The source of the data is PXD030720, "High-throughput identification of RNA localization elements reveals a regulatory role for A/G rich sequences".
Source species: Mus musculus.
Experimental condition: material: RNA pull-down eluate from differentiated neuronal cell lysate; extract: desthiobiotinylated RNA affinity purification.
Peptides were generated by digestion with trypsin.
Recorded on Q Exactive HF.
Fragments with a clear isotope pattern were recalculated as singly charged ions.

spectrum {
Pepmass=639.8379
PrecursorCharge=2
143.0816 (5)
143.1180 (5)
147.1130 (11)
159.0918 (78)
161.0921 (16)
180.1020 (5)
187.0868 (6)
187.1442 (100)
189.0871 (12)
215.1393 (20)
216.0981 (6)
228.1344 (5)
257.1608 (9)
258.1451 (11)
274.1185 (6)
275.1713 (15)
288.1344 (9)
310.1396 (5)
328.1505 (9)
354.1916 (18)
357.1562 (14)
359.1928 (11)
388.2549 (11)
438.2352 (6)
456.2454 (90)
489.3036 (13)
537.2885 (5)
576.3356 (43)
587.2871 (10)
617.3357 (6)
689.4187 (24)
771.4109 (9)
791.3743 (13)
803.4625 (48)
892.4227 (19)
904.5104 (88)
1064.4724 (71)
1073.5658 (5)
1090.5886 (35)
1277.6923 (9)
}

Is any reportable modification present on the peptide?
No reportable modification.

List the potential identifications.
TSWTNLSTIQK (99%)

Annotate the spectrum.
{"147.1130": "y1+", "275.1713": "y2+", "388.2549": "y3+", "489.3036": "y4+", "576.3356": "y5+", "689.4187": "y6+", "803.4625": "y7+", "904.5104": "y8+", "1090.5886": "y9+", "189.0871": "b2+", "257.1608": "y2-H2O+", "258.1451": "y2-NH3+", "1073.5658": "y9-NH3+", "537.2885": "y9-NH3++", "357.1562": "b3-H2O+", "161.0921": "a2+", "187.1442": "int(TI-CO)", "215.1393": "int(TI)", "216.0981": "int(TN)", "228.1344": "int(NL)", "274.1185": "int(SW)", "288.1344": "int(WT)", "159.0918": "W immonium"}